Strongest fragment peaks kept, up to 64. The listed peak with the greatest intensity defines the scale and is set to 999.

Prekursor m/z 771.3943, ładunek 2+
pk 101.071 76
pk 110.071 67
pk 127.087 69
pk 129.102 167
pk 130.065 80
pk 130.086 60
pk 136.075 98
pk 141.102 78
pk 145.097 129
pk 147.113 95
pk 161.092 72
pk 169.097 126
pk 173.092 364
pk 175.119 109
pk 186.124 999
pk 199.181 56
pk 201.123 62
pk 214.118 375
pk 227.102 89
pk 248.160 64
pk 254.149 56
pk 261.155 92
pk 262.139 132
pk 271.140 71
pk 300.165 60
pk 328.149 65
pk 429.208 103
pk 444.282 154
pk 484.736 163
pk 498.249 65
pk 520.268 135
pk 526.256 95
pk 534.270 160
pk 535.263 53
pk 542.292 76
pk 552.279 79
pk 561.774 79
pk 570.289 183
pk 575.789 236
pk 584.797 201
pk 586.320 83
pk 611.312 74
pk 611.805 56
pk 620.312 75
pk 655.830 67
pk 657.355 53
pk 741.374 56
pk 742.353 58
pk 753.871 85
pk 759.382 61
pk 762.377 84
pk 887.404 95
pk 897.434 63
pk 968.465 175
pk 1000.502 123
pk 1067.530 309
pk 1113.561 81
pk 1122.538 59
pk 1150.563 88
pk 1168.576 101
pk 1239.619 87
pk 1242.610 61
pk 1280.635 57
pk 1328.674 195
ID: GK[+114.0429]EIIDDAPIDNK
How sure: 90%
Chemical formula: C65H108N18O25; Calculated monoisotopic mass: 1540.7733 Da; Precursor mass error: +0.5 ppm; Matched intensity: 16%; Cleavages seen: 8 of 12; Neutral mass: 1540.774 Da; Order taken from the database: G1-K2, P9-D11
Peaks accounted for:
| m/z | ion |
|---|---|
| 129.102 | y1-H2O |
| 130.086 | y1-NH3 |
| 147.113 | y1 |
| 261.155 | y2 |
| 300.165 | b2 |
| 429.208 | b3 |
| 542.292 | b4 |
| 586.320 | y5 |
| 657.355 | y6 |
| 762.377 | parent-H2O(2+) |
| 887.404 | y8 |
| 1000.502 | y9 |
| 1113.561 | y10 |
| 1242.610 | y11 |

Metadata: The analysed material came from Arabidopsis thaliana. The sample: material: seedling; treatment: dexamethasone (DEX); dose: 10 uM; time: 6 h; medium: Murashige and Skoog medium; extract: ubiquitin remnant (K-ε-GG) peptide immunoprecipitation. Enzyme: trypsin. Instrument: Q Exactive Plus; fragmentation: HCD.